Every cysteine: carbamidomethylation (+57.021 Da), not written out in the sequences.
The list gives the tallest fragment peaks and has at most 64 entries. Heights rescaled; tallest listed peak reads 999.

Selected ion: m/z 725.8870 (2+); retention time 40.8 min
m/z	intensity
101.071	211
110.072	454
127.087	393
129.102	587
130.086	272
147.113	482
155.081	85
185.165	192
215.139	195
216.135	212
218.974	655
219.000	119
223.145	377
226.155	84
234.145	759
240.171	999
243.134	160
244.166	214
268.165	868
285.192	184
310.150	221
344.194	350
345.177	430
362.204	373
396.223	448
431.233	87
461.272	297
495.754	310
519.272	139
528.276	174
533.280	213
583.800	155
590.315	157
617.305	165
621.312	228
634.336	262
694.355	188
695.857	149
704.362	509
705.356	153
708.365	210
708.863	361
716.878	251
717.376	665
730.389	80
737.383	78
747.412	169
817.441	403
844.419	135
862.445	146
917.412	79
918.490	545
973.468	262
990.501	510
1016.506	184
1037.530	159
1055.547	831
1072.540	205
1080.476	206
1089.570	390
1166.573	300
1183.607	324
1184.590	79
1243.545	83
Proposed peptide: [+26.0157]-QLQHTLNEVQSK
Assignment confidence: high
Mods: an acetaldehyde adduct on the N-terminus | Monoisotopic mass: 1449.7576 Da | Explained intensity: 77% | Bond coverage: 11 of 11 | Order not fixed by the main ion series: none
Ions assigned: immonium Q = 101.071, immonium H = 110.072, a1 = 127.087, y1-H2O = 129.102, y1-NH3 = 130.086, y1 = 147.113, b1 = 155.081, TL internal = 215.139, y2-H2O = 216.135, y2 = 234.145, a2 = 240.171, b2 = 268.165, y3-H2O = 344.194, y3-NH3 = 345.177, y3 = 362.204, b3 = 396.223, b7(2+) = 431.233, y4 = 461.272, b8(2+) = 495.754, y9-H2O(2+) = 519.272, y9(2+) = 528.276, b4 = 533.280, y10-NH3(2+) = 583.800, y5 = 590.315, b5-NH3 = 617.305, b5 = 634.336, y6 = 704.362, parent-H2O(2+) = 716.878, parent-NH3(2+) = 717.376, b6-NH3 = 730.389, b6 = 747.412, y7 = 817.441, y8 = 918.490, b8-NH3 = 973.468, b8 = 990.501, y9-H2O = 1037.530, y9 = 1055.547, b9-NH3 = 1072.540, b9 = 1089.570, y10-NH3 = 1166.573, y10 = 1183.607

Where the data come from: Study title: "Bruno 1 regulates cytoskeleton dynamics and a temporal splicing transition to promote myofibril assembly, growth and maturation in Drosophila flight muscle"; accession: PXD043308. Taxon: Drosophila melanogaster. Sample details: material: flight muscle. Peptides were generated by digestion with trypsin. For these measurements the instrument was Q Exactive HF and fragmentation was done by HCD.